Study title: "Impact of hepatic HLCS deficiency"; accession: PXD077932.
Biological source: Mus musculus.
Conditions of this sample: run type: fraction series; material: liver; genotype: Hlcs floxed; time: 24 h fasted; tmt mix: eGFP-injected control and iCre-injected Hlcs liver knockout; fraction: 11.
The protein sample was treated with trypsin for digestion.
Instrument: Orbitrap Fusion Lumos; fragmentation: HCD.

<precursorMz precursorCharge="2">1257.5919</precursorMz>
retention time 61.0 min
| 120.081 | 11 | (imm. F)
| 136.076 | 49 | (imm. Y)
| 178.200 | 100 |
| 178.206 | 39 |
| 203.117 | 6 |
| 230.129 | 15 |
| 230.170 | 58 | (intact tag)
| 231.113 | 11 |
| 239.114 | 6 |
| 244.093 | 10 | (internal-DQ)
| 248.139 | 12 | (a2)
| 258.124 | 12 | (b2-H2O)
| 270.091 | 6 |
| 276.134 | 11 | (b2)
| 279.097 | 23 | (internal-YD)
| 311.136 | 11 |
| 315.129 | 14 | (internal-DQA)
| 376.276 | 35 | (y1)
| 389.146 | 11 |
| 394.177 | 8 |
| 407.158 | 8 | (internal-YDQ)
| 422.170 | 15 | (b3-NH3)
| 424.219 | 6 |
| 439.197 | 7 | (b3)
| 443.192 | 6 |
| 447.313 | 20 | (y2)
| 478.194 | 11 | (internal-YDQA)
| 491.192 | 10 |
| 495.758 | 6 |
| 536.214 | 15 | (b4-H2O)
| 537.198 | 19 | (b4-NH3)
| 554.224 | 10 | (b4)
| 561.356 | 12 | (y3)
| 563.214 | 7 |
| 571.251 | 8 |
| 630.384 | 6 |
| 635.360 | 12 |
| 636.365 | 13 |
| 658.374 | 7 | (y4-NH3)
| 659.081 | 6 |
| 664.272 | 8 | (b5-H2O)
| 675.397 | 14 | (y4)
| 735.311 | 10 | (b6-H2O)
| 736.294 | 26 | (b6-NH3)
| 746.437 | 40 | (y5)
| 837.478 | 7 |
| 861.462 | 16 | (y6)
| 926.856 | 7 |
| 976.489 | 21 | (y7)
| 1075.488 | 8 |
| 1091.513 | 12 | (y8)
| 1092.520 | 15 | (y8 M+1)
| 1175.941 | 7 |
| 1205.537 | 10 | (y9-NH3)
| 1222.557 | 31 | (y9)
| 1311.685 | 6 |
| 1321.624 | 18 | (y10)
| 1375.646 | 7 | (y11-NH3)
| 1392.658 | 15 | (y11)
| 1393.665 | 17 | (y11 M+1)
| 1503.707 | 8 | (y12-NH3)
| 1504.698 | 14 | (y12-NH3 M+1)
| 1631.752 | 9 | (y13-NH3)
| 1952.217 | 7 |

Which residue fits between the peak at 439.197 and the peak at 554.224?
Here the gap is 115.027, a match for aspartate (D) with its residue mass of 115.027.

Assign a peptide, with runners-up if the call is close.
1. QFYDQALQQAVMDDDANNAK[TMT6plex]	very strong, 99%

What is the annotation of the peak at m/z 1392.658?
You are looking at y11 at m/z 1392.658, which corresponds to the last 11 residues (AVMDDDANNAK), charge 1+.